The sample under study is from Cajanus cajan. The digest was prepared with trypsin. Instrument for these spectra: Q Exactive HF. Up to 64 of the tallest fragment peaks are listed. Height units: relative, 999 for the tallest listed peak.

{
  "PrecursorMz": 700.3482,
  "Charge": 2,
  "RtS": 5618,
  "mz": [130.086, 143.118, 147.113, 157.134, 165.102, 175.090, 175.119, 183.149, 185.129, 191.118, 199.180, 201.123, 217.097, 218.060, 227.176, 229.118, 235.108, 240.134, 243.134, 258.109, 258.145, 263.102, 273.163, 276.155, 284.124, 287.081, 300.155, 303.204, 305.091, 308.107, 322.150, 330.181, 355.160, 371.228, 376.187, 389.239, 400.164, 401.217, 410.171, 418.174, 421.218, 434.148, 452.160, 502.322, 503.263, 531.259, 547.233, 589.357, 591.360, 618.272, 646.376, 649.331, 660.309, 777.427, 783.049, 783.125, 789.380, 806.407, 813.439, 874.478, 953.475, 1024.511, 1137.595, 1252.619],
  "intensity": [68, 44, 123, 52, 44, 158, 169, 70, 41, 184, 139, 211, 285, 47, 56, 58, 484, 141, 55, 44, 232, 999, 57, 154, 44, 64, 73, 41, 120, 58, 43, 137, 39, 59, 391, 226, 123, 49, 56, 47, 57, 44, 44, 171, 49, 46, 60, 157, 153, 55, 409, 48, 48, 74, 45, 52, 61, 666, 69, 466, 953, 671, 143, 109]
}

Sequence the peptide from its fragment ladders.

Precursor m/z 700.3482 at 2+ works out to 1398.682 Da neutral mass.

y series read C-terminus first; origin at water plus a proton (19.018):
y1 147.113: +128.095 = K
y2 276.155: +129.042 = E
y3 389.239: +113.084 = L/I
y4 502.322: +113.083 = L/I
y5 589.357: +87.035 = S
y6 646.376: +57.019 = G
y7 806.407: +160.031 = C(+57.02)
y8 953.475: +147.068 = F
y9 1024.511: +71.036 = A
y10 1137.595: +113.084 = L/I
y11 1252.619: +115.024 = D
Gap from the last y ion to MH+: 147.07 = F

The b-ion series, read from the N-terminus, with a start of 1.007 (one proton):
b2 263.102: +262.095 = a gap that could be D + F, or M + M
b3 376.187: +113.085 = L/I

Peptide match FDLAFC[Carbamidomethyl]GSLLEK; calc. mass 1398.685 Da. Caveat: nothing in these steps tells L from I.

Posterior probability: 99%
Fragment matches: 130.086 is y1-NH3+ | 147.113 is y1+ | 157.134 is int LA-CO | 185.129 is int LA | 199.180 is int LL-CO | 201.123 is int SL | 218.060 is int C[Carbamidomethyl]G | 227.176 is int LL | 229.118 is int DL | 235.108 is a2+ | 243.134 is int LE | 258.145 is y2-H2O+ | 263.102 is b2+ | 276.155 is y2+ | 287.081 is int C[Carbamidomethyl]GS-H2O | 300.155 is int DLA | 305.091 is int C[Carbamidomethyl]GS | 308.107 is int FC[Carbamidomethyl] | 371.228 is y3-H2O+ | 376.187 is b3+ | 389.239 is y3+ | 418.174 is int C[Carbamidomethyl]GSL | 452.160 is int FC[Carbamidomethyl]GS | 502.322 is y4+ | 589.357 is y5+ | 646.376 is y6+ | 789.380 is y7-NH3+ | 806.407 is y7+ | 953.475 is y8+ | 1024.511 is y9+ | 1137.595 is y10+ | 1252.619 is y11+